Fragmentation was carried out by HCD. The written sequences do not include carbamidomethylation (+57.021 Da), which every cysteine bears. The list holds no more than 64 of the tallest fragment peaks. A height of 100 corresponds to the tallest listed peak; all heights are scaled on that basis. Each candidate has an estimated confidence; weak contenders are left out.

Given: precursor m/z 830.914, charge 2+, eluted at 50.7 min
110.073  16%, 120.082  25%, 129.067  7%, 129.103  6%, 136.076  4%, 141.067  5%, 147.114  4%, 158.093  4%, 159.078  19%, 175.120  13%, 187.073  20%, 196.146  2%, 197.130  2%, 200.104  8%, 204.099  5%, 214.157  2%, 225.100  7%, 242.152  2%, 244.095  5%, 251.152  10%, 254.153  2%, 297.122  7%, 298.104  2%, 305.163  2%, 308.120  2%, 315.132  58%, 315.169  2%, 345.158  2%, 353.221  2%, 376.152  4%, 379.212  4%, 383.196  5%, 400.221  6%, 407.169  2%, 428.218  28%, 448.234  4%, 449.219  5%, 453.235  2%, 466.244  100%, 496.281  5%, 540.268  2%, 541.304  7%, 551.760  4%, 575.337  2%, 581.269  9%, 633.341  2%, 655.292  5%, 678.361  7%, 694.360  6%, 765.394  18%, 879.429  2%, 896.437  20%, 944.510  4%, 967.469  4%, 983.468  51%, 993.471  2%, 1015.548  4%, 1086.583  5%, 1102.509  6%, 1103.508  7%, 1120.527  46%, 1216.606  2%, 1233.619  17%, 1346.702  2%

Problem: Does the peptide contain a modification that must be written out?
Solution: Negative.

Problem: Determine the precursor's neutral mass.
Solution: 1659.813 Da, calculated as (m/z − 1.00728) × 2.

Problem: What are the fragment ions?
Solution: 110.073 is immonium H; 120.082 is immonium F; 158.093 is y1-NH3; 159.078 is a2; 175.120 is y1; 187.073 is b2; 200.104 is internal AQ; 214.157 is internal QI-CO; 225.100 is internal HS; 242.152 is internal QI; 251.152 is internal LH; 297.122 is b3-H2O; 298.104 is b3-NH3; 305.163 is y2-NH3; 315.132 is b3; 379.212 is y3; 400.221 is a4; 428.218 is b4; 448.234 is y4-H2O; 449.219 is y4-NH3; 466.244 is y4; 541.304 is b5; 551.760 is y10-H2O^2+; 581.269 is y5; 678.361 is b6; 694.360 is y6; 765.394 is b7; 896.437 is b8; 967.469 is b9; 983.468 is y9; 1102.509 is y10-H2O; 1103.508 is y10-NH3; 1120.527 is y10; 1233.619 is y11; 1346.702 is y12

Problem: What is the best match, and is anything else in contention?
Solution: DAQILHSMAIDSGFR - 99%

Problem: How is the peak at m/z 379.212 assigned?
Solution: Assignment for m/z 379.212: y3, i.e. the last 3 residues (GFR), charge 1+.

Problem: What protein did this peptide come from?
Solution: tRNA wybutosine-synthesizing protein 3 homolog (TYW3, Q6IPR3), residues 114 to 128.